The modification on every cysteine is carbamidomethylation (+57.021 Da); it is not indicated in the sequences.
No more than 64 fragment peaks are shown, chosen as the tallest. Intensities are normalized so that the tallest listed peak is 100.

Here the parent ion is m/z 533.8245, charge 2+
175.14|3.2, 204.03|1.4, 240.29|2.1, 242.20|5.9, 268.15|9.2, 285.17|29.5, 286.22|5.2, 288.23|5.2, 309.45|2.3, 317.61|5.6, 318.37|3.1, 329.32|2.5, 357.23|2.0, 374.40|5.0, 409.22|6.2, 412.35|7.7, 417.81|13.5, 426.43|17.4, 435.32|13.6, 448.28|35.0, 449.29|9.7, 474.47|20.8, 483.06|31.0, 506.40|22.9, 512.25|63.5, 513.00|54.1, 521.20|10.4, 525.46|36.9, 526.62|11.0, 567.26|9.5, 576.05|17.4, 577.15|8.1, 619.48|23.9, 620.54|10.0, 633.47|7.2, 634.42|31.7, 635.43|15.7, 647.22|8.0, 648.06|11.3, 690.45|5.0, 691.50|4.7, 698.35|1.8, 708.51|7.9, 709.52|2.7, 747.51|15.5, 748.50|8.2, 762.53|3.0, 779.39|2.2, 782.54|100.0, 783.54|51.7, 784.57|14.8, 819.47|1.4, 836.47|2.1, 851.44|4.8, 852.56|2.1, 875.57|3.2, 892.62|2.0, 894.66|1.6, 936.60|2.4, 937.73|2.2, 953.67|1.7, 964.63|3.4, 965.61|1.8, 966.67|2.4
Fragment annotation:
y(1)	175.14
y(2)	288.23
y(3)	435.32
y(4)	506.40
y(5)	619.48
y(6)	782.54
b(2)	285.17
b(3)	448.28
b(6)	779.39
b(7)	892.62
y(7)-NH3	936.60
b(2)-NH3	268.15
b(6)-NH3	762.53
b(7)-NH3	875.57
b(3) isotope	449.29
y(5) isotope	620.54
y(6) isotope	783.54
Likeliest peptide: LK(+43.01)YLAFLR
Match confidence: 60%
Other candidates: (+43.01)-LKYLAFLR 30%
Measured neutral mass: 1065.634 Da

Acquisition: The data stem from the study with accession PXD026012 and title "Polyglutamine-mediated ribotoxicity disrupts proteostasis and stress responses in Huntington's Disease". The study's record names Homo sapiens and Mus musculus. Recorded for this sample: method: CID, ion trap MS/MS peak list (MaxQuant). Enzyme used for proteolysis: trypsin. Fragments were measured at unit resolution, so match them within 0.5 m/z.